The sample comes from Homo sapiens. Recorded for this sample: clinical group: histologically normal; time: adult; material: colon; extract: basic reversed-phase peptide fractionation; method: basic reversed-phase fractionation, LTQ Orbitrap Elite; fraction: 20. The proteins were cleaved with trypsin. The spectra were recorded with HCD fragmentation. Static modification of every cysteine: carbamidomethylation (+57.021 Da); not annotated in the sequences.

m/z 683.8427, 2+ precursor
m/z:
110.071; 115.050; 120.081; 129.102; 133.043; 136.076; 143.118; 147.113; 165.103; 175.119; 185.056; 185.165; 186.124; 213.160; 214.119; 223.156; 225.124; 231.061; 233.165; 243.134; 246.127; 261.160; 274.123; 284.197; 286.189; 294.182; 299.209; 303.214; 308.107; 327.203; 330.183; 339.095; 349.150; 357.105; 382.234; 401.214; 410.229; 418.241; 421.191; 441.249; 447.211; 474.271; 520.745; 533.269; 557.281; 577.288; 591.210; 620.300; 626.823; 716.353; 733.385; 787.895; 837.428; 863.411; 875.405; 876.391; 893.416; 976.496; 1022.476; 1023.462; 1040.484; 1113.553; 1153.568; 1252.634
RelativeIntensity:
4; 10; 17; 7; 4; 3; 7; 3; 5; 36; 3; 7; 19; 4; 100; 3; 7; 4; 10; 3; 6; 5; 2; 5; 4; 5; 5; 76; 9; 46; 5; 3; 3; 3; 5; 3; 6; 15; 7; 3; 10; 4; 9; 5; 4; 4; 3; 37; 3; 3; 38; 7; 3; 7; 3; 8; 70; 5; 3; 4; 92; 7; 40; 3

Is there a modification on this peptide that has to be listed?
Yes. Present: carbamylation on the N-terminus.

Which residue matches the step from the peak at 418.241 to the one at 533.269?
The residue mass of aspartate (D) is 115.027, which matches the gap of 115.028.

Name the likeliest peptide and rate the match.
[+43.0058]-AVLFCLSDDKR, almost certain, 99%

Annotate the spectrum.
175.119: y1 | 303.214: y2 | 418.241: y3 | 533.269: y4 | 620.300: y5 | 733.385: y6 | 893.416: y7 | 447.211: y7++ | 1040.484: y8 | 520.745: y8++ | 1153.568: y9 | 577.288: y9++ | 1252.634: y10 | 626.823: y10++ | 115.050: b1 | 214.119: b2 | 327.203: b3 | 474.271: b4 | 286.189: y2-NH3 | 401.214: y3-NH3 | 716.353: y6-NH3 | 875.405: y7-H2O | 876.391: y7-NH3 | 1022.476: y8-H2O | 1023.462: y8-NH3 | 186.124: a2 | 299.209: a3 | 185.165: VL-CO internal | 213.160: VL internal | 231.061: DD internal | 233.165: LF-CO internal | 246.127: CL-CO internal | 261.160: LF internal | 274.123: CL internal | 308.107: FC internal | 421.191: LFC internal | 120.081: imm F | 133.043: imm C(cam)

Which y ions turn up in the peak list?
y1, y2, y3, y4, y5, y6, y7, y8, y9 and y10.